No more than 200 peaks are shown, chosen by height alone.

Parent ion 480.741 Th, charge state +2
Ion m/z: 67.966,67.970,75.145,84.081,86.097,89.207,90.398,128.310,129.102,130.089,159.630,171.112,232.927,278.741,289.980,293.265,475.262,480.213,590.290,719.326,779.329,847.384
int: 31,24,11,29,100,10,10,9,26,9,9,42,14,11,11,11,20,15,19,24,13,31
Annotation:
m/z 86.10: immonium L/I
m/z 171.11: b2+
m/z 475.26: y4+
m/z 590.29: y5+
m/z 719.33: y6+
m/z 847.38: y8+
Assignment: LGAEDVNSR
Match confidence: 99%
Modifications: none; Chemical formula: C38H65N13O16; Share of listed intensity explained: 49%; Bonds covered: 5 of 8; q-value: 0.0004

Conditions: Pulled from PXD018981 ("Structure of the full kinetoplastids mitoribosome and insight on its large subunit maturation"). Species in the dataset: Leishmania tarentolae and Trypanosoma cruzi cruzi. Enzymatic digestion was performed using trypsin. What were the spectra measured on? Q Exactive.